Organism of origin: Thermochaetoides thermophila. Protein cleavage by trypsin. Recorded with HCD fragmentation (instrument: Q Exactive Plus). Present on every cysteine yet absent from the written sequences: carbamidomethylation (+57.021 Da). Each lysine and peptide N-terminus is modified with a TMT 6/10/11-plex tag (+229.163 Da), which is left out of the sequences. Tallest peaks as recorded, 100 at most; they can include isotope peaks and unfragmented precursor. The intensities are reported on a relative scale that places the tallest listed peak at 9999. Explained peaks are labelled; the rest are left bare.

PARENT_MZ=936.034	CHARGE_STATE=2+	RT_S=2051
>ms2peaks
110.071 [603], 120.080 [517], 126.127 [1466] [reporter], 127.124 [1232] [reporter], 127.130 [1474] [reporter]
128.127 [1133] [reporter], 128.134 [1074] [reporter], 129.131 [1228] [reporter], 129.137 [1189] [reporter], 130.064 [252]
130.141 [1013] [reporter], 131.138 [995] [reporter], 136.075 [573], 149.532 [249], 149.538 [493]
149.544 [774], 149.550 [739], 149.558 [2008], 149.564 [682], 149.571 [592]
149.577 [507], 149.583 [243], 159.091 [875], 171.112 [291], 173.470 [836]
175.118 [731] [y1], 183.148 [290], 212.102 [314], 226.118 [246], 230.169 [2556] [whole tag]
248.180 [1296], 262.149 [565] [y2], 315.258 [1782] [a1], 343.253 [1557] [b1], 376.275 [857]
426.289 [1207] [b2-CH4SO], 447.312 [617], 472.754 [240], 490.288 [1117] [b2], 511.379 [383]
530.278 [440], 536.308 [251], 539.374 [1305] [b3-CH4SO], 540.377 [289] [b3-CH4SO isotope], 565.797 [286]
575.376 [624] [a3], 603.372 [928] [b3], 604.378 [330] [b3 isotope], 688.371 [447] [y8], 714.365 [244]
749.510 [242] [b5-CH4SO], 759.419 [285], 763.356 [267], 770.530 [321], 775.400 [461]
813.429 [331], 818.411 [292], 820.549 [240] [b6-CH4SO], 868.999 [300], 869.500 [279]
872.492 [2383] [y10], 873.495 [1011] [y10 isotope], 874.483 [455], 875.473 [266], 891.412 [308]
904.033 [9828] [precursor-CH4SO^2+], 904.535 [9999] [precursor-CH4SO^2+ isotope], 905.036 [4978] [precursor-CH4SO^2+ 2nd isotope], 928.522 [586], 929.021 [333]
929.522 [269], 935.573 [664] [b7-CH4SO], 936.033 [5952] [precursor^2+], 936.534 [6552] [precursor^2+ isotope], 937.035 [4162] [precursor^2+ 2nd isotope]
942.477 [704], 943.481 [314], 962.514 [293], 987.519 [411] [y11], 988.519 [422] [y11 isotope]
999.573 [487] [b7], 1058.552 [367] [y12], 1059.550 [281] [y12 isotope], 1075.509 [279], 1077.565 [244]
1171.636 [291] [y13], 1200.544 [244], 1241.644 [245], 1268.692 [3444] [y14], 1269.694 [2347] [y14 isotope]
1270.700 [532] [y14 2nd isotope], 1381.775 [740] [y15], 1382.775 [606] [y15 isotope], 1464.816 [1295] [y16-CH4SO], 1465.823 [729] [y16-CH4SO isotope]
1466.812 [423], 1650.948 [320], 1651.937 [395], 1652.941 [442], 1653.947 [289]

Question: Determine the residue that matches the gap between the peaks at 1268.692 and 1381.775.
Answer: The spacing comes out at 113.083. That corresponds to leucine or isoleucine (L/I), residue mass 113.084.

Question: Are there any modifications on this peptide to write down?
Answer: Yes; oxidation on M2.

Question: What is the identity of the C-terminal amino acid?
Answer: Arginine [R].

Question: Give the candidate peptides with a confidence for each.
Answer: {"IM(ox)LPLADALGAAVGASR": "confident, 99%"}

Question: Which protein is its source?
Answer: Probable electron transfer flavoprotein subunit alpha (CTHT_0034170, G0S648, Chaetomium thermophilum), residues 251 to 267.

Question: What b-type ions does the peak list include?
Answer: b1, b2, b3 and b7.

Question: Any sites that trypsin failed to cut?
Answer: None.